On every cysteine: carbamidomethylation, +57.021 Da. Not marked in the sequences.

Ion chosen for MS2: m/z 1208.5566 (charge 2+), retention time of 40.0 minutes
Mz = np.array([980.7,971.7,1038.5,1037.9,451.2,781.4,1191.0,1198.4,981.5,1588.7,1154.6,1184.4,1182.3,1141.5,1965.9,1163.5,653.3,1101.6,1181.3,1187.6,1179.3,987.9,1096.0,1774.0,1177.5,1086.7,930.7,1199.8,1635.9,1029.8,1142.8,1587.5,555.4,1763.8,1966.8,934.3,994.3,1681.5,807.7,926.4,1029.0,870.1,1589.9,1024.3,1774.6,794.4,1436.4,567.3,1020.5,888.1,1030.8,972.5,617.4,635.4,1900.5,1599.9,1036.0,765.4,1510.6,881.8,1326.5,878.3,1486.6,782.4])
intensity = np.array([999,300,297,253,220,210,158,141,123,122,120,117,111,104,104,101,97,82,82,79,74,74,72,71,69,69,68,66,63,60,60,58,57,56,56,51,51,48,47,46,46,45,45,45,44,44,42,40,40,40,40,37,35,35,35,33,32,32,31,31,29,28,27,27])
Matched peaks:
451.2: y(3)
653.3: y(5)
781.4: y(6)
1141.5: y(9)
1198.4: y(10)
1326.5: y(11)
1486.6: y(12)
1587.5: y(13)
794.4: y(13)^2+
1774.0: y(15)
980.7: y(16)^2+
1037.9: y(17)^2+
1635.9: b(14)
1763.8: b(15)
1965.9: b(17)
635.4: y(5)-H2O
971.7: y(16)-H2O^2+
782.4: y(6) M+1
1966.8: b(17) M+1
Assignment: ILDDWGETCKGCAEKSDYIR - 99%
Bond coverage: 11 of 19
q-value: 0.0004
From protein: Mesencephalic astrocyte-derived neurotrophic factor (MANF, P55145)
Protein positions: 143-162
Organism: Homo sapiens
Order not fixed by the main ion series: I1-D3, G6-E7, C12-E14, S16-D17, Y18-R20

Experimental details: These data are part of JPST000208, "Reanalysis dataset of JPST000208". Organism of origin: Homo sapiens. Conditions of this sample: material: cultured cells; health: colorectal cancer; mixed cell lines: SW480 (non-metastatic) and SW620 (metastatic). Digest: trypsin. Note that the instrument was LTQ Orbitrap Velos. Fragment masses are of low resolution, good to about 0.5 m/z.